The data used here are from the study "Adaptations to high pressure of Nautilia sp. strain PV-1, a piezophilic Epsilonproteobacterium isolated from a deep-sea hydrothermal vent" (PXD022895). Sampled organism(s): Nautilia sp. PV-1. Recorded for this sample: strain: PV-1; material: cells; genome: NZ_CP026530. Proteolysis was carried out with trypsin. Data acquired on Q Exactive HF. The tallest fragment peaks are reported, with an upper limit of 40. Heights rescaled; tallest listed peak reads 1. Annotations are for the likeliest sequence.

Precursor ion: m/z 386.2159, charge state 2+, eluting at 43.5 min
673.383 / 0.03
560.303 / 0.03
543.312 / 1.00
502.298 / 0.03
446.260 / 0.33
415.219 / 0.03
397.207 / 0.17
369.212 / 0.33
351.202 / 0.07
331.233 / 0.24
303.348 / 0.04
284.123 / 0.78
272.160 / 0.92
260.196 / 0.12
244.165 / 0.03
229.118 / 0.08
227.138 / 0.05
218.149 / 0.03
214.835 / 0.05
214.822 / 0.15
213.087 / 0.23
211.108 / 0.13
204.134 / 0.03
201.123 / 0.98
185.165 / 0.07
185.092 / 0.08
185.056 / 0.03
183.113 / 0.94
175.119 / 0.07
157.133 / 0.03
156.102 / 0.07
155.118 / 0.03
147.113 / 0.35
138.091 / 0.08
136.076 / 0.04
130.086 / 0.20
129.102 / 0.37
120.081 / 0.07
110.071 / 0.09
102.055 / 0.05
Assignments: 147.113 is y1, 260.196 is y2, 331.233 is y3, 446.260 is y4, 543.312 is y5, 272.160 is y5(2+), 229.118 is b2, 129.102 is y1-H2O, 130.086 is y1-NH3, 211.108 is b2-H2O, 102.055 is a1, 201.123 is a2, 185.092 is internal PD-CO, 213.087 is internal PD, 284.123 is internal PDA, 397.207 is internal PDAI
Suggested sequence: EVPDAIK
Certainty: 98%
Other contenders: none found
Monoisotopic mass: 770.4174 Da; Explained intensity: 71%; Protein: Small ribosomal subunit protein uS5 (rpsE, B9L6L6); Residues the ladder does not order: E1-V2